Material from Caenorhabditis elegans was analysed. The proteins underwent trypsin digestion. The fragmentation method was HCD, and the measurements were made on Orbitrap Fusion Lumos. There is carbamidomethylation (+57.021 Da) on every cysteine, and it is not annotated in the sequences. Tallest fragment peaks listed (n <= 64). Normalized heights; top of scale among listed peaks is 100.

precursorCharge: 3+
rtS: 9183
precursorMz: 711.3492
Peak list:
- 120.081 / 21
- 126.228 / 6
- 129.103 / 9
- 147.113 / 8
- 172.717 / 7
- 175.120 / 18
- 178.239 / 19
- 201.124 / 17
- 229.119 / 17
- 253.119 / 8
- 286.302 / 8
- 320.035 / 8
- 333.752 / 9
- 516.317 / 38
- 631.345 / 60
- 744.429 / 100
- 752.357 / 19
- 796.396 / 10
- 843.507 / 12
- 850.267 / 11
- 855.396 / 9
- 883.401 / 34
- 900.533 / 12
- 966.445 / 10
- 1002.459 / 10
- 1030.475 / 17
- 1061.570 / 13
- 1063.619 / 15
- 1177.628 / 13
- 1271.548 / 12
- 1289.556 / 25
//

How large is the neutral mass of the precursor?
Result 2131.026 Da; calc: (m/z − 1.00728) × 3.

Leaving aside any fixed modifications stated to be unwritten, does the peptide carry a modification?
No, none to report.

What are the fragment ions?
175.12	y1 +R
516.32	y4 +LID
631.35	y5 +D
744.43	y6 +I
843.51	y7 +V
900.53	y8 +G
229.12	b2 +DL
752.36	b7
883.40	b8 +M
1030.48	b9 +F
1289.56	b12 +SDG
1271.55	b12-H2O
201.12	a2
120.08	Imm-F

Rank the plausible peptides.
1) DLGVHTEMFSDGVIDLIDR 99%

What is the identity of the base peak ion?
The peak at m/z 744.429 is y6: the last 6 residues (IDLIDR), charge 1+.

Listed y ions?
y1, y4, y5, y6, y7 and y8.